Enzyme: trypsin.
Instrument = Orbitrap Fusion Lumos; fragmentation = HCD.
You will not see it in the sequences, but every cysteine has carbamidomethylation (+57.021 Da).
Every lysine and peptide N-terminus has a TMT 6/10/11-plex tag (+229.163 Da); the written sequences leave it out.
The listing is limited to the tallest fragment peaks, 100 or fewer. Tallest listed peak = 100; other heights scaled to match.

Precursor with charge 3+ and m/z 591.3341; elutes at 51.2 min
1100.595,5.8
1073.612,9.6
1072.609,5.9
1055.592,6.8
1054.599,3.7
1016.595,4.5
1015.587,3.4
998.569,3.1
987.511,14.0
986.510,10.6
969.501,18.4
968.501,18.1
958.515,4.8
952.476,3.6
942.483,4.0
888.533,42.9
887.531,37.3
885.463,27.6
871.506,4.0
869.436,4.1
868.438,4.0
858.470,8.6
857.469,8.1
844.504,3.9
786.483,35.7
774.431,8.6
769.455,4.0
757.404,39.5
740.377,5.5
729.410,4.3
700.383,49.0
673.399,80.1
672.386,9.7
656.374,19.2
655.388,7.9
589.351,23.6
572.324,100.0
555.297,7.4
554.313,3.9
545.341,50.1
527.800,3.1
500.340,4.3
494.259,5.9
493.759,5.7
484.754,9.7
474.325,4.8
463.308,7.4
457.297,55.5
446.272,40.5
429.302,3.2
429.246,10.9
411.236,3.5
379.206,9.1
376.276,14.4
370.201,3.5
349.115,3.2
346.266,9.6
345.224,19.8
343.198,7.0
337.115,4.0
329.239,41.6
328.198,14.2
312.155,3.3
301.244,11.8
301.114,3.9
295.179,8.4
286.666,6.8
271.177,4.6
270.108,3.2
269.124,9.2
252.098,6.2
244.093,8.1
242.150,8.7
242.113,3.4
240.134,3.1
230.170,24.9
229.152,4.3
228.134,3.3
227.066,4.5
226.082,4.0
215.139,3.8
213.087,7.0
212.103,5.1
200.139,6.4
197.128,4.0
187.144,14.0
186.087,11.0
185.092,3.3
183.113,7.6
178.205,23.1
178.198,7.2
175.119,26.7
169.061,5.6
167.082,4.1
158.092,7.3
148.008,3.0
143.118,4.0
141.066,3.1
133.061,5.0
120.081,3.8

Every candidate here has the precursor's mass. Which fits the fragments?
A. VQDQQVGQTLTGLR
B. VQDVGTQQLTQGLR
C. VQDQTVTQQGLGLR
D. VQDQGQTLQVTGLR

Option D: VQDQGQTLQVTGLR. Matching b and y ions: 8 for A, 5 for B, 7 for C and 16 for D.

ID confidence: confident
Assigned peaks: 175.119 y1, 345.224 y3, 446.272 y4, 545.341 y5, 673.399 y6, 786.483 y7, 887.531 y8, 1015.587 y9, 1072.609 y10, 329.239 b1, 457.297 b2, 572.324 b3, 700.383 b4, 757.404 b5, 885.463 b6, 986.510 b7, 158.092 y1-17, 271.177 y2-17, 328.198 y3-17, 429.246 y4-17, 655.388 y6-18, 656.374 y6-17, 769.455 y7-17, 998.569 y9-17, 1054.599 y10-18, 1055.592 y10-17, 527.800 y10-18(2+), 554.313 b3-18, 555.297 b3-17, 740.377 b5-17, 868.438 b6-17, 968.501 b7-18, 301.244 a1, 429.302 a2, 672.386 a4, 729.410 a5, 857.469 a6, 958.515 a7, 186.087 QG internal, 187.144 TL-28 internal, 197.128 TL-18 internal, 200.139 QV-28 internal, 215.139 TL internal, 228.134 QV internal, 242.150 LQ internal, 244.093 QD internal, 301.114 DQG internal, 343.198 QTL internal, 230.170 cleaved tag, 858.470 a6 iso1, 869.436 b6-17 iso1, 969.501 b7-18 iso1